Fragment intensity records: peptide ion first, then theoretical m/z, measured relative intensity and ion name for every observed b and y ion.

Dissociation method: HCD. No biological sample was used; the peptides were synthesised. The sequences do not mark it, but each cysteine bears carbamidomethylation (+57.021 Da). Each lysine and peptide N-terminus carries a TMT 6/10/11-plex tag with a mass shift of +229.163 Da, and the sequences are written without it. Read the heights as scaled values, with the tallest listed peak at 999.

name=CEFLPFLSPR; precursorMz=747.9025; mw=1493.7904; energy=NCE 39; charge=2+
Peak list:
1223.633 45 [b8]
1136.601 79 [b7]
1105.604 136 [y9]
1023.517 250 [b6]
976.561 193 [y8]
876.449 57 [b5]
829.493 125 [y7]
779.396 999 [b4]
716.409 477 [y6]
666.312 772 [b3]
619.356 45 [y5]
519.243 624 [b2]
472.288 91 [y4]
390.201 647 [b1]
359.204 227 [y3]
272.172 522 [y2]
175.119 340 [y1]
$$$$

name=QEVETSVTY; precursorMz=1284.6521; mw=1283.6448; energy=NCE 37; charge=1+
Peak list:
1103.578 20 [b8]
1002.531 50 [b7]
903.462 250 [b6]
816.430 270 [b5]
715.382 549 [b4]
586.340 430 [b3]
487.271 999 [b2]
358.229 360 [b1]
283.129 10 [y2]
$$$$

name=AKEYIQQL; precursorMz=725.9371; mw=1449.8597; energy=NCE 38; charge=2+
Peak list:
1191.714 110 [b6]
1150.667 20 [y7]
1063.655 180 [b5]
950.571 270 [b4]
787.508 180 [b3]
660.390 360 [b7^2]
658.465 60 [b2]
596.361 999 [b6^2]
532.331 669 [b5^2]
475.789 999 [b4^2]
388.219 20 [y3]
301.207 100 [b1]
260.160 70 [y2]
132.102 60 [y1]
$$$$

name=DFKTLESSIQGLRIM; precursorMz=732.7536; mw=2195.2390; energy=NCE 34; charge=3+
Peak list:
1347.730 143 [y12]
1246.682 131 [y11]
1133.598 297 [y10]
1004.556 535 [y9]
950.571 48 [b4]
926.532 523 [y14^2]
917.524 190 [y8]
889.509 274 [b12^2]
852.998 119 [y13^2]
832.967 393 [b11^2]
830.492 119 [y7]
804.456 440 [b10^2]
740.427 452 [b9^2]
717.408 476 [y6]
683.885 809 [b8^2]
640.369 345 [b7^2]
596.853 999 [b6^2]
589.349 285 [y5]
532.328 583 [y4]
492.266 95 [b2]
475.789 416 [b4^2]
425.265 238 [b3^2]
419.243 119 [y3]
345.197 619 [b1]
263.142 119 [y2]
150.058 71 [y1]
$$$$

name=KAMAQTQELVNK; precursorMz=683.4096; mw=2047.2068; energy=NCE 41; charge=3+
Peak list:
1461.793 10 [y11]
1459.834 10 [b9]
1346.750 50 [b8]
1259.716 20 [y9]
1217.708 30 [b7]
1188.679 20 [y8]
1089.649 70 [b6]
1060.620 80 [y7]
988.601 150 [b5]
959.572 60 [y6]
860.543 180 [b4]
831.514 220 [y5]
789.506 180 [b3]
730.421 80 [b9^2]
702.471 300 [y4]
673.879 579 [b8^2]
658.465 150 [b2]
609.357 529 [b7^2]
589.387 649 [y3]
587.428 200 [b1]
545.328 460 [b6^2]
494.804 869 [b5^2]
490.319 999 [y2]
430.775 430 [b4^2]
395.257 569 [b3^2]
376.276 440 [y1]
329.736 250 [b2^2]
294.218 100 [b1^2]
$$$$

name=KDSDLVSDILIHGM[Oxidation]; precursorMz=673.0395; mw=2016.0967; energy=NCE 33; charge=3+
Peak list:
901.445 39 [y8]
829.492 274 [b11^2]
772.950 940 [b10^2]
716.408 979 [b9^2]
699.386 20 [y6]
659.866 999 [b8^2]
602.353 59 [b7^2]
586.302 20 [y5]
558.837 157 [b6^2]
509.303 118 [b5^2]
473.218 59 [y4]
452.761 333 [b4^2]
360.134 392 [y3]
351.731 157 [b2^2]
223.075 59 [y2]
166.053 39 [y1]
$$$$

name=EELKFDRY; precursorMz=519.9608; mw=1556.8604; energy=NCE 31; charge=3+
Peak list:
610.850 999 [b6^2]
601.339 40 [b3]
600.335 90 [y7^2]
553.337 130 [b5^2]
535.813 120 [y6^2]
488.255 130 [b2]
479.802 350 [b4^2]
359.213 50 [b1]
338.182 400 [y2]
182.081 70 [y1]
$$$$

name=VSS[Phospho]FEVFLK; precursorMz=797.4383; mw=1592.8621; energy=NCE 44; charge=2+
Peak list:
1011.608 40 [y6]
864.539 100 [y5]
735.497 240 [y4]
636.428 579 [y3]
489.360 490 [y2]
416.271 310 [b2]
376.276 999 [y1]
329.239 929 [b1]
$$$$

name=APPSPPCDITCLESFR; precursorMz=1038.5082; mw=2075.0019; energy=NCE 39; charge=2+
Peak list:
1775.809 20 [y15]
1678.756 30 [y14]
1581.704 40 [y13]
1494.672 110 [y12]
1397.619 130 [y11]
1300.566 60 [y10]
1140.535 70 [y9]
1051.508 30 [b8]
1025.508 270 [y8]
912.424 120 [y7]
888.408 200 [y15^2]
839.882 20 [y14^2]
811.377 80 [y6]
791.355 10 [y13^2]
747.839 649 [y12^2]
699.313 150 [y11^2]
651.346 50 [y5]
582.345 200 [b4]
538.262 50 [y4]
409.219 250 [y3]
398.260 180 [b2]
322.187 40 [y2]
301.207 999 [b1]
175.119 170 [y1]
$$$$

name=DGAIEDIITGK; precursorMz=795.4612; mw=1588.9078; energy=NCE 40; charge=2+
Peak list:
1245.725 30 [y10]
1214.647 10 [b10]
1157.625 10 [b9]
1117.667 30 [y8]
1056.578 90 [b8]
1004.583 70 [y7]
943.493 210 [b7]
875.540 90 [y6]
830.409 999 [b6]
760.513 200 [y5]
715.382 180 [b5]
647.429 250 [y4]
586.340 270 [b4]
534.345 500 [y3]
473.256 659 [b3]
433.297 370 [y2]
402.219 280 [b2]
376.276 180 [y1]
345.197 380 [b1]
$$$$